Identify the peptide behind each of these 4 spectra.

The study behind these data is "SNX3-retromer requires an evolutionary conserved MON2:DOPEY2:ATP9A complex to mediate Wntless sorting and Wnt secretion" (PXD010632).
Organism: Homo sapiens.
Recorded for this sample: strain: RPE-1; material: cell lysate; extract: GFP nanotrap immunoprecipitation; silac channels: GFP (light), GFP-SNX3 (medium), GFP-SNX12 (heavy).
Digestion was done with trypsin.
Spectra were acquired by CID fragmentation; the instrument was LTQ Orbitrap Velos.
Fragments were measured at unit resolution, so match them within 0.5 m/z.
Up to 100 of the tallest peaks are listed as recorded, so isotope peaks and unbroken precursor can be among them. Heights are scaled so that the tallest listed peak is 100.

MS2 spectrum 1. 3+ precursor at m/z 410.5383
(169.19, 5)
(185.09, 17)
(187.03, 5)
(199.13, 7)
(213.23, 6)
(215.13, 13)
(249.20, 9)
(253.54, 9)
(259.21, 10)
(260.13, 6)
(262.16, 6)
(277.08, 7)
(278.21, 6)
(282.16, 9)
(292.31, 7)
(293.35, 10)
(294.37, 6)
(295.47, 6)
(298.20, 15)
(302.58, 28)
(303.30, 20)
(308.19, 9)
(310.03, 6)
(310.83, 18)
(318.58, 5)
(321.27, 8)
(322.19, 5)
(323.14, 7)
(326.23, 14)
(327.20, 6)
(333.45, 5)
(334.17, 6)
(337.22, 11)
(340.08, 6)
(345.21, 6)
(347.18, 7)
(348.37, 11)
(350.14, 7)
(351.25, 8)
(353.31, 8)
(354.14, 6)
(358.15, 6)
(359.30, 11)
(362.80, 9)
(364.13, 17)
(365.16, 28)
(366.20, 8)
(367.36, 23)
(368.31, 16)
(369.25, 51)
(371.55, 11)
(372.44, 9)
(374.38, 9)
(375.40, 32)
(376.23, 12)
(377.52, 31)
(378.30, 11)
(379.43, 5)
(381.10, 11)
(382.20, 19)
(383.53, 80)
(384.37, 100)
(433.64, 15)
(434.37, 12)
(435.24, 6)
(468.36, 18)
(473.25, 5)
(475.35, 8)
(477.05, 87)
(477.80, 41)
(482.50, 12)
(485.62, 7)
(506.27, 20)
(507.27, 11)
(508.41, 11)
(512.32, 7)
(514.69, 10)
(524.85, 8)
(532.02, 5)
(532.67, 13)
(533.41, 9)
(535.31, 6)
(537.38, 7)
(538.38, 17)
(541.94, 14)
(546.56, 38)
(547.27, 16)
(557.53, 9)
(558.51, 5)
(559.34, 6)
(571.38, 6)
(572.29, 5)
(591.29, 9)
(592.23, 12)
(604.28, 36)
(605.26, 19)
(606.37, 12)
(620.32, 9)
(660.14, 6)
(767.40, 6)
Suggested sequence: M[+15.9949]ESVFNHAIR[+10.0083]
Probability correct: 99%
What each peak is: 185.09 y1+ | 298.20 y2+ | 369.25 y3+ | 506.27 y4+ | 620.32 y5+ | 310.83 y5++ | 767.40 y6+ | 384.37 y6++ | 433.64 y7++ | 477.05 y8++ | 541.94 y9++ | 277.08 b2+ | 364.13 b3+ | 362.80 b6++ | 351.25 y3-H2O+ | 592.23 b5-H2O+

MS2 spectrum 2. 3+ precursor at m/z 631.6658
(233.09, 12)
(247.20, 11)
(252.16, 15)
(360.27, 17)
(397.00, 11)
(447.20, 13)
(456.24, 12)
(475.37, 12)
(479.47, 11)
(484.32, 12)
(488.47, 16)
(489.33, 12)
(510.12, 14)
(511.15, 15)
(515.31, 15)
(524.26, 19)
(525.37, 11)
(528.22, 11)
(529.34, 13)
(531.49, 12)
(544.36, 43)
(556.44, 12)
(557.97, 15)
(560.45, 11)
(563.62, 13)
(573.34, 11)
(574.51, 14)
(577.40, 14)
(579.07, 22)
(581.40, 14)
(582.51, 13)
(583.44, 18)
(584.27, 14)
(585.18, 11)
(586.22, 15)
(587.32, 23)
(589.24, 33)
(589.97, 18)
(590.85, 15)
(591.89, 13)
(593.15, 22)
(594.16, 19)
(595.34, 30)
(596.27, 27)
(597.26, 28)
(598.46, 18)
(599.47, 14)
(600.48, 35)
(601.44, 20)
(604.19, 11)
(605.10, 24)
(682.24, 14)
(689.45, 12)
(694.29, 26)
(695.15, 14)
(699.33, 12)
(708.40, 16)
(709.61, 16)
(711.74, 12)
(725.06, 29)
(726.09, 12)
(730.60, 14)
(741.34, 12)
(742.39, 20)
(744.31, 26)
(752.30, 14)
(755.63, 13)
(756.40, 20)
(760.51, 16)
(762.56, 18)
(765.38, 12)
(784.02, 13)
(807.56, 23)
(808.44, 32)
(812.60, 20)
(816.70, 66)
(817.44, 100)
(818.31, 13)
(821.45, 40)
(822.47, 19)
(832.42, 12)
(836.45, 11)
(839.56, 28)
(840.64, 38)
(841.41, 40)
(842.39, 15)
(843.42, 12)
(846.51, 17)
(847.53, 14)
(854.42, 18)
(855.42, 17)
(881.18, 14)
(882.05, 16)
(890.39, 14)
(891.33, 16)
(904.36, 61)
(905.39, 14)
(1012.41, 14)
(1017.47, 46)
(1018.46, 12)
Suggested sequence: LFTIHQIDAC[+57.0215]TNNLPK[+8.0142]
Probability correct: 99%
What each peak is: 252.16 y2+ | 479.47 y4+ | 694.29 y6+ | 854.42 y7+ | 577.40 y10++ | 816.70 y14++ | 475.37 b4+ | 600.48 b10++ | 821.45 b14++ | 836.45 y7-H2O+ or b7-NH3+ | 695.15 y6+ iso1

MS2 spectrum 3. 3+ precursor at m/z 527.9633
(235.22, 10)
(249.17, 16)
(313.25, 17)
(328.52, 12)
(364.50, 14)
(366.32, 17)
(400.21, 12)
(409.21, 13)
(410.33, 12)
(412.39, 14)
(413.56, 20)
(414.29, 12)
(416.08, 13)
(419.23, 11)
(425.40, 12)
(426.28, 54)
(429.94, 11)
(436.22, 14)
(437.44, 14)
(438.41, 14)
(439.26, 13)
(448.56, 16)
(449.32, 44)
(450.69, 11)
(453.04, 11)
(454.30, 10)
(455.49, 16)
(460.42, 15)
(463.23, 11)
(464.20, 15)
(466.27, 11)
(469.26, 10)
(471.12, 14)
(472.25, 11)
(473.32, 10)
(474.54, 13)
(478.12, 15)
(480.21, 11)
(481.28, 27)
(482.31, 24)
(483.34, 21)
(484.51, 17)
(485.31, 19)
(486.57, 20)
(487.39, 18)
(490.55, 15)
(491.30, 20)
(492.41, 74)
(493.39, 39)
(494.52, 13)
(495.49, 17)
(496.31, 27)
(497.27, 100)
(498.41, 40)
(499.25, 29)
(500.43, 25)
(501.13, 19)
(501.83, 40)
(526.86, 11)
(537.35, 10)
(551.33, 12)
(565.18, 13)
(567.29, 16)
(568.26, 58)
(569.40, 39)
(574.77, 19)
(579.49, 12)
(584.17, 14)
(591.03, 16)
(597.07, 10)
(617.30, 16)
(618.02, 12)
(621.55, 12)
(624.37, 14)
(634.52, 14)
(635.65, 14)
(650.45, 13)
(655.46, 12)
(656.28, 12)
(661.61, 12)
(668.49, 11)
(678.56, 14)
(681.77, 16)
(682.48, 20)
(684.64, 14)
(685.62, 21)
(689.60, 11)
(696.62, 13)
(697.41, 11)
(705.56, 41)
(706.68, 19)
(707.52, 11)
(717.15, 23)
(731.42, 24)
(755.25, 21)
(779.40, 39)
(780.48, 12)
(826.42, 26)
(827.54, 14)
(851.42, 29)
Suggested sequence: ATNEK[+8.0142]LSVYAALQR[+10.0083]
Probability correct: 98%
What each peak is: 313.25 y2+ | 426.28 y3+ | 497.27 y4+ | 568.26 y5+ | 731.42 y6+ | 705.56 y12++ | 851.42 b8+ | 416.08 b4+ or y7++ | 498.41 y4+ iso1

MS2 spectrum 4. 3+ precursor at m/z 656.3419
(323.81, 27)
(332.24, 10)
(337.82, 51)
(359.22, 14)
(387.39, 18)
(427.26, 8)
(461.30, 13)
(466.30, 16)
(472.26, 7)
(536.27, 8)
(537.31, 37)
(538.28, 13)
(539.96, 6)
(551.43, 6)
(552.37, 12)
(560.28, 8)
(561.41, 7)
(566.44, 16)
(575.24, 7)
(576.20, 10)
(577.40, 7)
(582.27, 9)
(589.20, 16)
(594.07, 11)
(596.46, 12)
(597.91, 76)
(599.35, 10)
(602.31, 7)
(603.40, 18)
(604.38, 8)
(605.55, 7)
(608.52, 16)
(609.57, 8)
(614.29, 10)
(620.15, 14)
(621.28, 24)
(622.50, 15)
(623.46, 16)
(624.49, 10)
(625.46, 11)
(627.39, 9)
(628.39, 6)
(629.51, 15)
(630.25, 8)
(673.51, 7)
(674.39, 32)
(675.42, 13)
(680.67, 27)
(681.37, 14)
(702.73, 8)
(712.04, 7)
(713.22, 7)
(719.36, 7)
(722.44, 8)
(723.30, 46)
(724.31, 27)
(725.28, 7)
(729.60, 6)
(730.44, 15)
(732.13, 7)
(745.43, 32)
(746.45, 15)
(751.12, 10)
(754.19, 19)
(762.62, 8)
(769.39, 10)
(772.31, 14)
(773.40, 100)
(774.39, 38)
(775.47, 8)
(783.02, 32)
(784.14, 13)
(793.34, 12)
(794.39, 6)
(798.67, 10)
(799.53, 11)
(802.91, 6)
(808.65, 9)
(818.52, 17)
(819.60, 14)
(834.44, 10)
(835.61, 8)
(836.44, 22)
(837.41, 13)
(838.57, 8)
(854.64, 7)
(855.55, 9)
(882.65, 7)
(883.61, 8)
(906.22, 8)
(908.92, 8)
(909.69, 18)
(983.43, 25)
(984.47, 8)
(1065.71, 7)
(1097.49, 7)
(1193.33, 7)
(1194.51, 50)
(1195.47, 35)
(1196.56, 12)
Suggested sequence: R[+10.0083]VAEAHVPNFIFDEFR[+10.0083]
Probability correct: 99%
What each peak is: 332.24 y2+ | 461.30 y3+ | 576.20 y4+ | 723.30 y5+ | 836.44 y6+ | 983.43 y7+ | 1097.49 y8+ | 1194.51 y9+ | 597.91 y9++ | 466.30 b4+ | 537.31 b5+ | 674.39 b6+ | 337.82 b6++ | 773.40 b7+ | 387.39 b7++ | 566.44 b10++ | 754.19 b13++ | 818.52 b14++ | 538.28 b5+ iso1 | 675.42 b6+ iso1 | 724.31 y5+ iso1 | 774.39 b7+ iso1 | 837.41 y6+ iso1 | 1195.47 y9+ iso1